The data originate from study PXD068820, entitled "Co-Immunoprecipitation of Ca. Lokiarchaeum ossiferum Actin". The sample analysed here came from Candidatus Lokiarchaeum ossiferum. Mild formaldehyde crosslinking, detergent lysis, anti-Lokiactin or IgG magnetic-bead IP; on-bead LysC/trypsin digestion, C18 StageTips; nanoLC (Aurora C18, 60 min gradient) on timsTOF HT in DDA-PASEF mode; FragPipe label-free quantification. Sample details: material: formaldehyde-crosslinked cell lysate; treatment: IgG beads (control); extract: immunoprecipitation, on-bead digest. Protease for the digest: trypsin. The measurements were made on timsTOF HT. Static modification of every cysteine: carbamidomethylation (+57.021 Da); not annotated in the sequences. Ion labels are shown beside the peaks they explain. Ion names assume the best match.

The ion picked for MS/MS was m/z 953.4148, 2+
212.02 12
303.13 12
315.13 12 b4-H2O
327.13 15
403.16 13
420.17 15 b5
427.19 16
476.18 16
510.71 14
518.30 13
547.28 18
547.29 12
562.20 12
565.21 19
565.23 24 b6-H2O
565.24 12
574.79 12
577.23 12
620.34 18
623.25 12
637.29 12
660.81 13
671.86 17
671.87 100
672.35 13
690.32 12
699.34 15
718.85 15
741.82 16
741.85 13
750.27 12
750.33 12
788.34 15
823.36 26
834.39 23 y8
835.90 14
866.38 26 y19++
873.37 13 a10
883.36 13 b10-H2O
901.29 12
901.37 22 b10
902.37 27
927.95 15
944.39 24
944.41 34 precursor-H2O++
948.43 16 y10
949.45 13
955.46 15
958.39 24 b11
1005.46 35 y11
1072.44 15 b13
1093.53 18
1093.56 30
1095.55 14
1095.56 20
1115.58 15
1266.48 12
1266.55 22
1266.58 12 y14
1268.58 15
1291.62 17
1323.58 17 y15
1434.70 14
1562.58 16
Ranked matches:
- SSSASYGGGFGGGSCQLGGGR, fairly confident, 85%
Elemental formula: C76H116N26O30S
Calculated monoisotopic mass: 1904.8071 Da
Mass error: +4.1 ppm
Explained intensity: 26%
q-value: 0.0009
Stretches of unproven order: S3-S5, G8-F10, S14-R21